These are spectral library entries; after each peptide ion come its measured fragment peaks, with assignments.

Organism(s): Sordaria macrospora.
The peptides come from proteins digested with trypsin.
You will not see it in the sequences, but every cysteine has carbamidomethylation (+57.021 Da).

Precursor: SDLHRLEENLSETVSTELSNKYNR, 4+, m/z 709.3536
201.123 6 internal-LS
203.066 4 b2
215.139 5
217.082 6 internal-SE
231.097 4 internal-ET
300.119 7 internal-SET-H2O
318.130 8 internal-SET
341.217 6
399.186 6
446.740 6
452.224 11 y3
580.317 6 y4
609.309 5 b5
630.805 4
648.322 5
652.832 4
694.362 13 y5
700.846 5
705.102 9 precursor-NH3⁴⁺
705.348 13 precursor-NH3⁴⁺+i
740.354 5
764.369 5 y6-NH3
781.396 43 y6
805.889 6 y14-NH3²⁺
811.419 4
814.902 9
815.392 6
840.765 7
851.430 18 b7
871.445 5
878.452 8
892.456 4
894.479 30 y7
905.481 6
980.465 28
1023.532 14 y8
1024.510 5
1077.509 6
1094.519 100 b9
1124.568 21 y9
1179.602 12
1189.590 5 b10-H2O
1194.590 4
1203.607 6
1207.613 37 b10
1211.600 79 y10
1276.625 11 b11-H2O
1310.672 21 y11
1311.653 5
1362.637 6
1380.641 4
1405.672 10 b12-H2O
1407.654 4
1411.718 36 y12
1480.726 9
1506.717 23 b13-H2O
1522.736 10 y13-H2O
1524.736 18 b13
1540.762 21 y13
1578.788 6
1627.793 50 y14
1692.807 4 b15-H2O
2383.159 10 b21
2615.308 6 y22-NH3
Assignment confidence: 0.99

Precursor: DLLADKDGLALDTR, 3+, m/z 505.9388
110.071 1
129.102 20
136.075 2
141.102 4
156.101 3
157.133 8 internal-LA-CO
173.128 2
175.118 6 y1
183.112 7
184.097 1
185.128 6 internal-LA
199.179 2
201.123 100 a2
209.091 2
226.118 9
229.118 33 b2
232.140 5
244.129 7 y4-NH3²⁺
259.141 2 y2-NH3
276.166 85 y2
286.139 1 internal-DGL
300.154 3 internal-LAD
301.841 1
315.164 2 internal-ADK
342.201 6 b3
359.155 3 internal-DKD
391.194 14 y3
412.182 2
413.239 2 b4
430.192 5 internal-ADKD
444.218 4
487.220 1
494.771 5 y9²⁺
501.265 1
504.277 15 y4
529.256 2
543.279 4 y10-H2O²⁺
552.287 6 y10²⁺
572.302 3
575.313 31 y5
578.798 1 y11-H2O²⁺
582.287 1
587.806 10 y11²⁺
600.298 8
644.349 13 y12²⁺
671.333 3
685.385 2
688.396 5 y6
713.387 8
745.421 31 y7
746.413 3
784.419 3
810.396 1 b8-H2O
828.409 11 b8
842.427 2 y8-H2O
860.447 38 y8
861.439 4
899.450 7
913.496 1 a9
941.490 2 b9
988.545 5 y9
1012.525 5 b10
1103.557 4 y10
1277.845 1
Assignment confidence: 0.99

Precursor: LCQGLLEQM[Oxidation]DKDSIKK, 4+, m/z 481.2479
133.039 8
136.075 16
143.118 6
147.112 36 y1
178.064 8
186.087 7 internal-QG
196.456 7
207.112 11
215.139 15 internal-LE-CO
240.097 11 internal-EQ-H2O
243.133 10 internal-LE
246.127 8 a2
258.109 5 internal-EQ
274.121 24 b2
275.207 24 y2
283.103 48
289.096 17 internal-CQ
299.170 13 internal-QGL
342.184 6
346.119 18 internal-CQG
367.234 5
374.110 9
395.226 13
402.180 12 b3
412.254 10 internal-QGLL
414.179 6
431.206 14 a4
442.174 17 b4-NH3
459.201 100 b4
475.323 17 y4
513.780 8
514.274 14
527.263 12
544.289 31 a5
545.779 23 y9-H2O²⁺
554.784 19 y9²⁺
555.259 17 b5-NH3
572.281 43 b5
587.307 17
590.348 14 y5
601.789 10
663.347 7
718.446 15 y6
727.343 13
745.278 9
760.900 8 y13²⁺
798.378 10
833.464 14 y7
881.404 8
916.512 14 y8-CH4SO
945.404 12
963.408 10
980.499 23 y8
1027.515 8
1076.488 6
1091.509 6
1091.535 50 y9-NH3
1138.567 12
1155.598 58
1219.597 79 y10-H2O
1237.607 78 y10
1286.693 38 y11-CH4SO
1314.664 14
1350.691 87 y11
Assignment confidence: 0.99

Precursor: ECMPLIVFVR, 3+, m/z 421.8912
104.053 6 immonium M
116.071 4
120.081 11 immonium F
126.460 1
129.065 1
129.102 5
142.097 3
158.092 4 y1-NH3
175.119 26 y1
183.149 13 internal-PL-CO
185.166 5 internal-IV-CO
199.071 1
211.144 7 internal-PL
213.159 2 internal-IV
219.149 12 internal-VF-CO
229.154 2
244.075 3
247.114 1
247.143 12 internal-VF
257.161 11 y2-NH3
272.070 15 b2-H2O
274.188 13 y2
290.080 16 b2
301.826 13
312.102 5
314.190 1
324.228 2 internal-PLI
326.116 13
327.111 2
330.110 6
340.185 1
342.183 6 internal-MPL
358.142 3
375.114 4
386.220 2
387.133 1
398.172 1
403.110 20 b3-H2O
404.230 7 y3-NH3
411.204 1
417.125 1
439.850 1
453.274 2
472.164 1
489.183 7
500.156 8 b4-H2O
500.233 1
503.297 2 y4-NH3
513.316 2
518.172 8 b4
520.323 100 y4
540.245 2
555.257 3
585.253 2
603.262 3 a5
631.259 9 b5
633.408 29 y5
668.349 1
744.341 1 b6
Assignment confidence: 0.99